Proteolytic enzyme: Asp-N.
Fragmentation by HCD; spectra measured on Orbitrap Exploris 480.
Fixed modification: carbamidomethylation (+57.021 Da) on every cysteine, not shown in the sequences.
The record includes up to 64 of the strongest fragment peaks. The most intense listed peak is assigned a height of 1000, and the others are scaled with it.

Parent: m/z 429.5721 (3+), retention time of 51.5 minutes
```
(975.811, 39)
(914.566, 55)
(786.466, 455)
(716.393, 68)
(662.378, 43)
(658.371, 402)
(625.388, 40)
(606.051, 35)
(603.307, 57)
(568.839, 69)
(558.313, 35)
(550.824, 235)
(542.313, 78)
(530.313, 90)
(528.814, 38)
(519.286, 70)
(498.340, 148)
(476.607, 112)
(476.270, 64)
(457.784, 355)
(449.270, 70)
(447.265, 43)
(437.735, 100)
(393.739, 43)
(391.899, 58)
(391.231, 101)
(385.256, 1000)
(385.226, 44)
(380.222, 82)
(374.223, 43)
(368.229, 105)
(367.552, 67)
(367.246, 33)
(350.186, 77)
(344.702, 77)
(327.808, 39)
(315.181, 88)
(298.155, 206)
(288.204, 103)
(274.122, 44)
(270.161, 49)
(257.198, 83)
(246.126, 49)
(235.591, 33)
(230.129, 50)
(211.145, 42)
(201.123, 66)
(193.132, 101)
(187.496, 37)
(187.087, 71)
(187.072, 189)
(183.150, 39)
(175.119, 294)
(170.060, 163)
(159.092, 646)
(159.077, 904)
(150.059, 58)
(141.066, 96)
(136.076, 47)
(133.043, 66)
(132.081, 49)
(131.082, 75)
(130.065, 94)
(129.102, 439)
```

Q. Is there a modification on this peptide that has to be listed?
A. No, none.

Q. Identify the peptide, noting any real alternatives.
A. DAWKKCLPIR - 99%

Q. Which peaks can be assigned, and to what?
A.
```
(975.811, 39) unassigned
(914.566, 55) y7
(786.466, 455) y6
(716.393, 68) unassigned
(662.378, 43) unassigned
(658.371, 402) y5
(625.388, 40) unassigned
(606.051, 35) unassigned
(603.307, 57) WKKC internal
(568.839, 69) unassigned
(558.313, 35) unassigned
(550.824, 235) y8²⁺
(542.313, 78) y8-NH3²⁺
(530.313, 90) KKCL internal
(528.814, 38) unassigned
(519.286, 70) unassigned
(498.340, 148) y4
(476.607, 112) unassigned
(476.270, 64) unassigned
(457.784, 355) y7²⁺
(449.270, 70) y7-NH3²⁺
(447.265, 43) unassigned
(437.735, 100) unassigned
(393.739, 43) y6²⁺
(391.899, 58) unassigned
(391.231, 101) y9³⁺
(385.256, 1000) y3
(385.226, 44) y6-NH3²⁺
(380.222, 82) unassigned
(374.223, 43) unassigned
(368.229, 105) y3-NH3
(367.552, 67) y8³⁺
(367.246, 33) y3-H2O
(350.186, 77) unassigned
(344.702, 77) unassigned
(327.808, 39) unassigned
(315.181, 88) WK internal
(298.155, 206) unassigned
(288.204, 103) y2
(274.122, 44) CL internal
(270.161, 49) unassigned
(257.198, 83) KK internal
(246.126, 49) CL-CO internal
(235.591, 33) unassigned
(230.129, 50) unassigned
(211.145, 42) LP internal
(201.123, 66) unassigned
(193.132, 101) y3²⁺
(187.496, 37) unassigned
(187.087, 71) unassigned
(187.072, 189) b2
(183.150, 39) LP-CO internal
(175.119, 294) y1
(170.060, 163) unassigned
(159.092, 646) Imm-W
(159.077, 904) a2
(150.059, 58) unassigned
(141.066, 96) unassigned
(136.076, 47) unassigned
(133.043, 66) Imm-C(cam)
(132.081, 49) unassigned
(131.082, 75) unassigned
(130.065, 94) unassigned
(129.102, 439) unassigned
```